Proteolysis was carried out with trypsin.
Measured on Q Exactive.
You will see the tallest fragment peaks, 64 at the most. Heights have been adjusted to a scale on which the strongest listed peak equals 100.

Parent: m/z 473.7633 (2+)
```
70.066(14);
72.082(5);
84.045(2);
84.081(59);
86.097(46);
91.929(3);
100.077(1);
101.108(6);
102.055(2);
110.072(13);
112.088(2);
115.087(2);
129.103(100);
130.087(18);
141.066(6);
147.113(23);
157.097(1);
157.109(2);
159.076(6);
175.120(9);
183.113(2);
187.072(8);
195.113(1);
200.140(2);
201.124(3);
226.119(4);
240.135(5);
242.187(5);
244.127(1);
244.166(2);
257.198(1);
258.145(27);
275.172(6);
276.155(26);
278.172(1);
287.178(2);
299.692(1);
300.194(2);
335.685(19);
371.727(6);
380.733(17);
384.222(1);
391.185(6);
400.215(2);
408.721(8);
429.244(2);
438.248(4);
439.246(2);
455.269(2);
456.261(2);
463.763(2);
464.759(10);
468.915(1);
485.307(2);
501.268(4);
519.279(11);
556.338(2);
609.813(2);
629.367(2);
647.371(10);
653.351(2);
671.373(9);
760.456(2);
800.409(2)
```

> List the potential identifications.
* ADLKKDEK, 0.99

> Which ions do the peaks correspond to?
immonium E-H2O at 84.05, immonium K-NH3 at 84.08, immonium L/I at 86.10, immonium K at 101.11, immonium E at 102.06, y1-H2O at 129.10, y1-NH3 at 130.09, y1 at 147.11, a2 at 159.08, b2 at 187.07, int LK at 242.19, int KD at 244.13, int KK at 257.20, y2-H2O at 258.15, y2 at 276.16, y6-H2O^2 at 371.73, y6^2 at 380.73, y3 at 391.19, y7-H2O^2 at 429.24, y7^2 at 438.25, precursor-H2O^2 at 464.76, int DLKK at 485.31, y4-H2O at 501.27, y4 at 519.28, b5 at 556.34, y5-H2O at 629.37, y5 at 647.37, b6-H2O at 653.35, b6 at 671.37, y6 at 760.46, b7 at 800.41